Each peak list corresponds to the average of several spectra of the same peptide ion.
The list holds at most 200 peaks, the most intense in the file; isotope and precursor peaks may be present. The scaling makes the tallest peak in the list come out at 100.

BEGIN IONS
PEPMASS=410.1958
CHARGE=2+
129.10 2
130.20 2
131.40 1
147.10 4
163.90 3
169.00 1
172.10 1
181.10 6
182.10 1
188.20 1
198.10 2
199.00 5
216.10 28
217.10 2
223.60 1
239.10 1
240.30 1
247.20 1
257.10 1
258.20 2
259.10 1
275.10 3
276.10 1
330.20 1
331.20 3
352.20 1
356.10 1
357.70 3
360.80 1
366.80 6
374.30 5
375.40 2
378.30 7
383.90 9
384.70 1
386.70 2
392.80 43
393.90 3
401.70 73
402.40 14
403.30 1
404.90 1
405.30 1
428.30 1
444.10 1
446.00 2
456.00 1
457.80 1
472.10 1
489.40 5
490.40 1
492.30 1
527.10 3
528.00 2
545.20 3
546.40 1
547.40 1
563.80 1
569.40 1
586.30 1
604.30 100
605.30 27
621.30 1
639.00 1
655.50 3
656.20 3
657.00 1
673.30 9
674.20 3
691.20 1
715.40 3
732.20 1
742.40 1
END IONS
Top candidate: SQDDVQK (near certain)
Monoisotopic mass: 818.3770 Da
Matched intensity: 52%
Stretches of unproven order: none
Peak annotations:
- 147.10: y1
- 198.10: b2-18
- 199.00: b2-17
- 216.10: b2
- 258.20: y2-17
- 275.10: y2
- 331.20: b3
- 366.80: y6^2+
- 374.30: y3
- 489.40: y4
- 490.40: y4 iso1
- 545.20: b5
- 604.30: y5
- 605.30: y5 iso1
- 656.20: b6-17
- 673.30: b6
- 674.20: b6 iso1
- 715.40: y6-17

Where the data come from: The biological material was derived from Escherichia coli. Fragmentation | CID. Low-resolution MS/MS; allow 0.5 m/z on fragment masses.